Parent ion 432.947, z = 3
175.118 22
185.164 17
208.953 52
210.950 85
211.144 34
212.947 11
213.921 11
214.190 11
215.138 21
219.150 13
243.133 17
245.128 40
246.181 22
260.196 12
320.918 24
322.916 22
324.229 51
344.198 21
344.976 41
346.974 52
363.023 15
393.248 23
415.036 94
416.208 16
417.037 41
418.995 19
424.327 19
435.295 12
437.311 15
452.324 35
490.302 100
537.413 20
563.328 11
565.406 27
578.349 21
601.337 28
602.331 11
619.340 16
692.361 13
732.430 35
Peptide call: KIPLILEPFVK
Certainty: confident
Other contenders: none in contention
Modified residues: none; Monoisotopic mass: 1295.8217 Da; Backbone bonds with an ion: 6 of 10; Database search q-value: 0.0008; Source protein: histidine kinase (hksP2, O66656); Residues the ladder does not order: K1-L4, V10-K11
Explained peaks:
ion	m/z
y2	246.181
y3	393.248
y4	490.302
y5	619.340
y6	732.430
b4	452.324
b5	565.406
y5-H2O	601.337
b4-NH3	435.295
a2	214.190
a4	424.327
a5	537.413
internal IPL	324.229
internal PFV	344.198
internal IPLI	437.311

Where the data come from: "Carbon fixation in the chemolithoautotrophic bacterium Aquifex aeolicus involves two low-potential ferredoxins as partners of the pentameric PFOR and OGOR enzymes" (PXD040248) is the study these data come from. The sample was prepared from Aquifex aeolicus. Enzymatic digestion was performed using trypsin. Instrument and fragmentation method: Q Exactive, HCD.